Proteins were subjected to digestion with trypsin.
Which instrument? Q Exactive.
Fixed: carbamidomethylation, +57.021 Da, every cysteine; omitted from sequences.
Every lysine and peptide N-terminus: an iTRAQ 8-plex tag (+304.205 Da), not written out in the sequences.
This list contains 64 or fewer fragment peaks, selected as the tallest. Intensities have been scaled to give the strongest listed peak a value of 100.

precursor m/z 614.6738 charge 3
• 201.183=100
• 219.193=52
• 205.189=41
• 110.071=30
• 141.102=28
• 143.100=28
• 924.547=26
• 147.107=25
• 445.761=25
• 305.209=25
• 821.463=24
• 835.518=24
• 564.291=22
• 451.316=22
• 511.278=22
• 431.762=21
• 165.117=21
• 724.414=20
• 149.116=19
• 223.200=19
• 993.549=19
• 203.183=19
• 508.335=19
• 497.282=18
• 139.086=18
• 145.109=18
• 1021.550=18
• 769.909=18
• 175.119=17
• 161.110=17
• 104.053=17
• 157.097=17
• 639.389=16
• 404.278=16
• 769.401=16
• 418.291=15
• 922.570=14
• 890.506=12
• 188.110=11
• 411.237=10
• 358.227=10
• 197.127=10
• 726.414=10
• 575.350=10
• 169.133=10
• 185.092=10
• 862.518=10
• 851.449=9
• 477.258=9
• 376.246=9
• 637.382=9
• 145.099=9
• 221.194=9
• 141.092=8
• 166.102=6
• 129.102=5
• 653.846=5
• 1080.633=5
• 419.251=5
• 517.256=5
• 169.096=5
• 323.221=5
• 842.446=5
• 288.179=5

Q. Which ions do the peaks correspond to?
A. 104.05 = imm(M); 288.18 = b2^2; 305.21 = intact tag; 411.24 = y5^2; 419.25 = b1; 445.76 = b5^2; 451.32 = y1; 508.34 = y2; 511.28 = b6^2; 575.35 = b2; 637.38 = y3; 724.41 = y4; 726.41 = b4-17; 821.46 = y5; 862.52 = a5; 890.51 = b5; 993.55 = a6; 1021.55 = b6

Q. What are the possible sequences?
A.
1) NRPAFMPSEGK (prob. 99%)

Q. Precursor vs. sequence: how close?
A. That is an error of -4.5 ppm, since the calculated m/z is 614.6766.

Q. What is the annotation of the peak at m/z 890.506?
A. It is b5 at m/z 890.506: the first 5 residues (NRPAF), charge 1+.